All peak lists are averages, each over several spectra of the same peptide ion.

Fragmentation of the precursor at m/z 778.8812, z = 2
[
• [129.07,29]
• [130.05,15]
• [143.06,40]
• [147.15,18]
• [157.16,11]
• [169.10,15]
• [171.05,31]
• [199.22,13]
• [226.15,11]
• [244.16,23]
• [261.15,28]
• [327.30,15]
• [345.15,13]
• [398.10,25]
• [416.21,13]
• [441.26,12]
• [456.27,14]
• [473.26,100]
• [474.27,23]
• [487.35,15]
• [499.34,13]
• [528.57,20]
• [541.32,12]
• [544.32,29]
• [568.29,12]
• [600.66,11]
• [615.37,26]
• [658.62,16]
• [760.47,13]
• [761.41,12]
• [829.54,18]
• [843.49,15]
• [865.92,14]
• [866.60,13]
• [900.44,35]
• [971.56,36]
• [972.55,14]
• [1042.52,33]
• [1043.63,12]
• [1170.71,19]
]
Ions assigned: 129.07 (y1-H2O); 143.06 (a2); 147.15 (y1); 171.05 (b2); 244.16 (a3 or y2-NH3); 261.15 (y2); 416.21 (a5); 456.27 (y4-NH3); 473.26 (y4); 474.27 (y4 isotope); 487.35 (a6); 544.32 (y5); 568.29 (b7-H2O); 615.37 (y6); 829.54 (y8); 843.49 (b10); 900.44 (y9); 971.56 (y10); 972.55 (y10 isotope); 1042.52 (y11); 1043.63 (y11 isotope); 1170.71 (y13)
Leading candidate: AVTN(deam)GAAAADVAAPDNK [99%]
Theoretical neutral mass: 1555.7478 Da
Share of listed intensity explained: 70%
Order not fixed by the main ion series: A1-V2, T3-N4, G5-A6, P14-D15

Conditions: Source organism: Zea mays. Fragmentation mode: HCD. Fragment masses are of low resolution, good to about 0.5 m/z.